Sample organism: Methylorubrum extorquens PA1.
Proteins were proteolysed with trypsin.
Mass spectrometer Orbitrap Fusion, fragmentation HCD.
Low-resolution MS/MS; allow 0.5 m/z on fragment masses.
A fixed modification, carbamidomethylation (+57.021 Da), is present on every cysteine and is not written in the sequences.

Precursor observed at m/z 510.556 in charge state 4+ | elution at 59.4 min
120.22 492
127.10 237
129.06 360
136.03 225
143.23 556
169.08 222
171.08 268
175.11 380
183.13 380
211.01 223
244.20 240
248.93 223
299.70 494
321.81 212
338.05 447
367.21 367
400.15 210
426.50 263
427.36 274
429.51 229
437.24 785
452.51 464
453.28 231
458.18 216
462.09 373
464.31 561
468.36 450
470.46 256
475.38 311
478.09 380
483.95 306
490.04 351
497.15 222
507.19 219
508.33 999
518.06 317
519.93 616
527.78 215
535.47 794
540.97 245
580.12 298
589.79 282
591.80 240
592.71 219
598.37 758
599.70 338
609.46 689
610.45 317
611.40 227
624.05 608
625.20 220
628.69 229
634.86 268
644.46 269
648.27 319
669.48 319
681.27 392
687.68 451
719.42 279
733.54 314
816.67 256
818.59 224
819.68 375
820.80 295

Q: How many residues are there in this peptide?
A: 19 residues long.

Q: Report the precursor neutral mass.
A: Neutral mass = 4 × (m/z − 1.00728) = 2038.195 Da.

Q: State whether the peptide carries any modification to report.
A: The answer is no.

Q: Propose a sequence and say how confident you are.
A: AVPLSKGEIQLSFAPVVKR
Estimated probability: 99%

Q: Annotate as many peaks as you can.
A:
m/z 120.22: F immonium
m/z 143.23: a2
m/z 171.08: b2
m/z 175.11: y1
m/z 468.36: b5
m/z 598.37: y5
m/z 669.48: y6
m/z 816.67: y7
m/z 819.68: b16^2+

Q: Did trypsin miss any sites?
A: Cleavage was missed after K6 and K18, for a total of 2.

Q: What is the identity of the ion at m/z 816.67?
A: The ion observed at m/z 816.67 is y7. It represents the last 7 residues (FAPVVKR), charge 1+.

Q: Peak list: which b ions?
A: b2, b5 and b16.

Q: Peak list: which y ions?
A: y1, y5, y6 and y7.